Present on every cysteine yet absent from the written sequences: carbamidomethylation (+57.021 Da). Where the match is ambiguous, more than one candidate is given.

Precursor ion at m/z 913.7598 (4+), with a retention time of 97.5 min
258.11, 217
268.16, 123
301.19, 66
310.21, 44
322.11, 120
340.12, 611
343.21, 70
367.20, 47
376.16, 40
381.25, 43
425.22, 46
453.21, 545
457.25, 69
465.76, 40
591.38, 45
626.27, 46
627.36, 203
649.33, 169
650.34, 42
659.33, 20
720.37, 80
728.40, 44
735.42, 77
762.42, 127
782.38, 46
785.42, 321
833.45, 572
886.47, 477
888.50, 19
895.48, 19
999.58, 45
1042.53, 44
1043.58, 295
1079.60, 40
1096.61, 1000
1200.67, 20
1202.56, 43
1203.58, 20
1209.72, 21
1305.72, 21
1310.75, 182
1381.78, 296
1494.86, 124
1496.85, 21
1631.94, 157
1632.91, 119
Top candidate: DSHIPVLAPLPIGFAVFM[+15.9949]VHLATIPITGTGINPAR
Match probability: 85%
Close rivals: DSHIPVLAPLPIGFSVFMVHLATIPITGTGINPAR, 10%
Modifications: oxidation on M18 | Monoisotopic mass: 3651.0011 Da | Explained intensity: 83% | Bonds covered: 18 of 34
Ions assigned (top candidate):
- int PIG, 268.16
- int IPV, 310.21
- b3-H2O, 322.11
- b3, 340.12
- y3, 343.21
- int PVLA, 381.25
- a4, 425.22
- b4, 453.21
- y4, 457.25
- b9^2, 465.76
- y6, 627.36
- b6, 649.33
- y7, 728.40
- b7, 762.42
- y8, 785.42
- b8, 833.45
- y9, 886.47
- b10, 1043.58
- y11, 1096.61
- b13, 1310.75
- y14, 1381.78
- y15, 1494.86
- y16, 1631.94

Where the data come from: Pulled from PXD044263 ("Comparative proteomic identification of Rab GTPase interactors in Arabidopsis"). Taxonomy: Arabidopsis thaliana. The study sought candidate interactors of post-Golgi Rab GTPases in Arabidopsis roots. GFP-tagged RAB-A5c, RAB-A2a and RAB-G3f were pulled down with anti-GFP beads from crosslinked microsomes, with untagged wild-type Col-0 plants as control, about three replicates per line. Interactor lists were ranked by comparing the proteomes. Sample details: strain: Col-0; material: roots; treatment: naphthyl acetic acid; dose: 5 µM; time: 3 days after treatment (17 days growth); medium: 0.3x Murashige and Skoog, 1% sucrose, liquid; extract: anti-GFP co-immunoprecipitation of crosslinked microsomes. Proteins were digested with trypsin. Data were collected on Q Exactive.